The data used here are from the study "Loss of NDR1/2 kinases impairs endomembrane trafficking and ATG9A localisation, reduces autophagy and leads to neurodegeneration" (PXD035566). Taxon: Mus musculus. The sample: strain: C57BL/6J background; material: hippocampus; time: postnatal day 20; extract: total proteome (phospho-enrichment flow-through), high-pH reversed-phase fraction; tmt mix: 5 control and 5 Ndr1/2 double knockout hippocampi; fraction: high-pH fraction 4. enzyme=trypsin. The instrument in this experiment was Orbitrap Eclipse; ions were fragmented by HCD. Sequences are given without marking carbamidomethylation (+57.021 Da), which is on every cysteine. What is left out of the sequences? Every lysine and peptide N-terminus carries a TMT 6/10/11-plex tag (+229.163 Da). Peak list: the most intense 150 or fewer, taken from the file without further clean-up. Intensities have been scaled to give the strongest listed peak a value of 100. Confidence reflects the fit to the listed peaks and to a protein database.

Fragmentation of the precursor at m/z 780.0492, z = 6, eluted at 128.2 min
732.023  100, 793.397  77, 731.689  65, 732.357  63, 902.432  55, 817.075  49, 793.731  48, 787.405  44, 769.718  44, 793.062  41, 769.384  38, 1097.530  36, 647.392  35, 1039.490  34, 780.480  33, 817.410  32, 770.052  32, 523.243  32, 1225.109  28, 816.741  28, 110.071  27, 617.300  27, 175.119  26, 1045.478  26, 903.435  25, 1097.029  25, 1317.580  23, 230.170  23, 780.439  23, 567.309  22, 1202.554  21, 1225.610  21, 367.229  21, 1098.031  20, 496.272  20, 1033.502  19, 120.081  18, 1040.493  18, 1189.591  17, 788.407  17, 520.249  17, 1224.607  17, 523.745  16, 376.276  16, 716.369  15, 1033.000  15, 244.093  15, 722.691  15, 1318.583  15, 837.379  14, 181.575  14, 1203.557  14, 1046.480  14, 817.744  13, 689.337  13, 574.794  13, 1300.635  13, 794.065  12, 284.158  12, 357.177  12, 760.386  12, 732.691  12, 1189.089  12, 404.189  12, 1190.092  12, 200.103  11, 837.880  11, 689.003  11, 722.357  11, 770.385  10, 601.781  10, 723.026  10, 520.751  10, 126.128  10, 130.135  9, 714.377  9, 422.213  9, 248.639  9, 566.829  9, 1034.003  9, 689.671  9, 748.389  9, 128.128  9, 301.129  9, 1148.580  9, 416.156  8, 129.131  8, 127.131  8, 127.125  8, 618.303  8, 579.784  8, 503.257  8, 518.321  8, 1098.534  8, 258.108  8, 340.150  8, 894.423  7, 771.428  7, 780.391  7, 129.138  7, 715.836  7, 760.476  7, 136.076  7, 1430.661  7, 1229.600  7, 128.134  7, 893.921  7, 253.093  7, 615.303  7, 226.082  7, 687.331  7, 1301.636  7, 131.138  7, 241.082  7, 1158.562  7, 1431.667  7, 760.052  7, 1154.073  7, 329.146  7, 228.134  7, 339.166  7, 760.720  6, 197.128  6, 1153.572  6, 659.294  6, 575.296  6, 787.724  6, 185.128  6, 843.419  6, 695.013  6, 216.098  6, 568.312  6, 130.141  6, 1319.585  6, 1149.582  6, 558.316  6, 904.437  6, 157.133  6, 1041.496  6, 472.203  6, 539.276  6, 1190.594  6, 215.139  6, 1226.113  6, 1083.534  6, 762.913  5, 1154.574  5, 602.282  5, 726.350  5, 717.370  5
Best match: HEAFESDLAAHQDRVEQIAAIAQELNELDYHDAVNVNDR
P(correct): 0.99
Next best: none close
Formula: C197[13C]4H309N58[15N]O70
Precursor error: -0.5 ppm
Explained intensity: 85%
Source protein: Alpha-actinin-2 (Actn2, Q9JI91)
Position in protein: 444-482
Precursor neutral mass: 4674.252 Da
Ion assignments: 110.07 = immonium H; 120.08 = immonium F; 126.13 = reporter ion; 127.13 = reporter ion; 127.13 = reporter ion; 128.13 = reporter ion; 128.13 = reporter ion; 129.13 = reporter ion; 129.14 = reporter ion; 130.14 = reporter ion; 130.14 = reporter ion; 131.14 = reporter ion; 136.08 = immonium Y; 157.13 = internal LA-CO; 175.12 = y1; 185.13 = internal LA; 200.10 = internal AQ; 216.10 = internal QD-CO; 228.13 = internal LN; 230.17 = whole tag; 244.09 = internal QD; 248.64 = b2++; 253.09 = internal HD; 258.11 = internal EQ; 284.16 = b3++; 301.13 = internal YH; 329.15 = internal AQE; 339.17 = internal VEQ-H2O; 357.18 = internal VEQ; 367.23 = b1; 404.19 = y3; 416.16 = internal DYH; 422.21 = b5++; 472.20 = internal NELD; 496.27 = b2; 503.26 = y4; 520.25 = y9++; 520.75 = y9++ M+1; 523.24 = b7++; 523.75 = b7++ M+1; 567.31 = b3; 568.31 = b3 M+1; 579.78 = b8++; 601.78 = y10++; 602.28 = y10++ M+1; 615.30 = b9++; 617.30 = y5; 618.30 = y5 M+1; 659.29 = y11++; 689.00 = b16+++; 689.34 = b16+++ M+1; 689.67 = b16+++ M+2; 714.38 = b4; 715.84 = y12++; 716.37 = y6; 717.37 = y6 M+1; 731.69 = b17+++; 732.02 = b17+++ M+1; 732.36 = b17+++ M+2; 732.69 = b17+++ M+3; 769.38 = b18+++; 769.72 = b18+++ M+1; 770.05 = b18+++ M+2; 770.39 = b18+++ M+3; 787.41 = y7; 788.41 = y7 M+1; 793.06 = b19+++; 793.40 = b19+++ M+1; 793.73 = b19+++ M+2; 794.07 = b19+++ M+3; 816.74 = b20+++; 817.08 = b20+++ M+1; 817.41 = b20+++ M+2; 817.74 = b20+++ M+3; 837.38 = y14++; 837.88 = y14++ M+1; 843.42 = b5; 893.92 = y15++; 894.42 = y15++ M+1; 902.43 = y8; 903.44 = y8 M+1; 904.44 = y8 M+2; 1033.00 = b16++; 1033.50 = b16++ M+1; 1034.00 = b16++ M+2; 1039.49 = y9; 1040.49 = y9 M+1; 1041.50 = y9 M+2; 1045.48 = b7; 1046.48 = b7 M+1; 1097.03 = b17++; 1097.53 = b17++ M+1; 1098.03 = b17++ M+2; 1098.53 = b17++ M+3; 1153.57 = b18++; 1154.07 = b18++ M+1; 1154.57 = b18++ M+2; 1158.56 = b8; 1189.09 = b19++; 1189.59 = b19++ M+1; 1190.09 = b19++ M+2; 1190.59 = b19++ M+3; 1202.55 = y10; 1203.56 = y10 M+1; 1224.61 = b20++; 1225.11 = b20++ M+1; 1225.61 = b20++ M+2; 1226.11 = b20++ M+3; 1229.60 = b9; 1300.64 = b10; 1301.64 = b10 M+1; 1317.58 = y11; 1318.58 = y11 M+1; 1319.59 = y11 M+2; 1430.66 = y12; 1431.67 = y12 M+1